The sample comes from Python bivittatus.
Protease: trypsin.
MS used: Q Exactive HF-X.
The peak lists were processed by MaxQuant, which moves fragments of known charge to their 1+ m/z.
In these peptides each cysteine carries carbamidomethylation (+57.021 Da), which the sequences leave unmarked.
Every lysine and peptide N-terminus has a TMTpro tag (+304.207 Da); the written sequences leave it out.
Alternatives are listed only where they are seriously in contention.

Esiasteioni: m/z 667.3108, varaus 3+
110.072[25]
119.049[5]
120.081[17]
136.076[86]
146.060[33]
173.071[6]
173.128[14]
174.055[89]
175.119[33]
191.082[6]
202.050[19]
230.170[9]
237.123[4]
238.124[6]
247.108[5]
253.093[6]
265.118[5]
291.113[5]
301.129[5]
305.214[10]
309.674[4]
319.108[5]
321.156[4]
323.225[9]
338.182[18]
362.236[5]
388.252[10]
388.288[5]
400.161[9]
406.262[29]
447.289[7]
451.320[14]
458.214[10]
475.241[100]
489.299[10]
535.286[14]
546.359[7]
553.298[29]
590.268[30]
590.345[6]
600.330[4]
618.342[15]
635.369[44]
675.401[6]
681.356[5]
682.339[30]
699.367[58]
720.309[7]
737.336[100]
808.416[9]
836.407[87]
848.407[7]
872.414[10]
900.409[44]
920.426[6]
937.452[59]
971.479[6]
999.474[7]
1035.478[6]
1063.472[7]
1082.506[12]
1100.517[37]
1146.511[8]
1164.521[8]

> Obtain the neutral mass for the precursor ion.
With 1.00728 as the proton mass, (m/z − 1.00728) × 3 = 1998.911 Da.

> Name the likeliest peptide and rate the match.
TM(+15.99)EW(+31.99)YTVFDHYR
Confidence in the match: fairly confident

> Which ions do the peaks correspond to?
| m/z | ion |
|---|---|
| 175.119 | y1 |
| 338.182 | y2 |
| 475.241 | y3 |
| 238.124 | y3++ |
| 590.268 | y4 |
| 737.336 | y5 |
| 836.407 | y6 |
| 937.452 | y7 |
| 1100.517 | y8 |
| 406.262 | b1 |
| 553.298 | b2 |
| 682.339 | b3 |
| 900.409 | b4 |
| 1063.472 | b5 |
| 1164.521 | b6 |
| 321.156 | y2-NH3 |
| 458.214 | y3-NH3 |
| 720.309 | y5-NH3 |
| 920.426 | y7-NH3 |
| 1082.506 | y8-H2O |
| 489.299 | b2-CH4SO |
| 535.286 | b2-H2O |
| 618.342 | b3-CH4SO |
| 999.474 | b5-CH4SO |
| 1146.511 | b6-H2O |
| 872.414 | a4 |
| 1035.478 | a5 |
| 237.123 | int. YT-CO |
| 247.108 | int. YT-H2O |
| 253.093 | int. DH |
| 265.118 | int. YT |
| 301.129 | int. HY |
| 400.161 | int. FDH |
| 110.072 | immonium H |
| 120.081 | immonium F |
| 136.076 | immonium Y |
| 305.214 | cleaved tag |

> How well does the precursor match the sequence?
Calc. m/z 667.3108, error 0.0 ppm.

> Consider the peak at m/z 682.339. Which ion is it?
The ion b3 accounts for m/z 682.339: the first 3 residues (TME), charge 1+.

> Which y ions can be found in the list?
y1, y2, y3, y4, y5, y6, y7 and y8.

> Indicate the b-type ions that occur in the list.
b1, b2, b3, b4, b5 and b6.